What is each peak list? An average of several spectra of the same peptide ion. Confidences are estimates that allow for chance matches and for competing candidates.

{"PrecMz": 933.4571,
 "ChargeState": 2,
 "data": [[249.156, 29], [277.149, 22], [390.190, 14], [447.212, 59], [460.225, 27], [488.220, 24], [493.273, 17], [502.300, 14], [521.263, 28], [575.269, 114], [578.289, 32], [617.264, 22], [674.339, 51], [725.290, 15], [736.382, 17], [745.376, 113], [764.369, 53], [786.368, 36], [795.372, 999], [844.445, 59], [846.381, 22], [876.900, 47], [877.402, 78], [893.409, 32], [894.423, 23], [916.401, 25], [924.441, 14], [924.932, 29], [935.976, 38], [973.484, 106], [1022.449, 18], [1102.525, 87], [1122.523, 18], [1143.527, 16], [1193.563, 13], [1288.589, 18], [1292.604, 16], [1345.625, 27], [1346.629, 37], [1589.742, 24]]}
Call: LYPFGWEEVAVQGQDK
Probability: 99%
Monoisotopic mass: 1864.8996 Da; Intensity explained: 92%; Bonds covered: 12 of 15; Residues the ladder does not order: P3-F4, Q14-K16
Identified fragments: 249.156 a2, 277.149 b2, 390.190 y3, 447.212 y4, 488.220 int PFGW, 493.273 a4, 521.263 b4, 575.269 y5, 578.289 b5, 617.264 int PFGWE, 674.339 y6, 736.382 a6, 745.376 y7, 764.369 b6, 786.368 y14-H2O(2+), 795.372 y14(2+), 844.445 y8, 876.900 y15(2+), 877.402 y15(2+) iso1, 893.409 b7, 894.423 b7 iso1, 924.441 prec-H2O(2+), 924.932 prec-NH3(2+), 973.484 y9, 1022.449 b8, 1102.525 y10, 1288.589 y11, 1345.625 y12, 1346.629 y12 iso1, 1589.742 y14

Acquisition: Organism: Zea mays. Dissociation method: CID.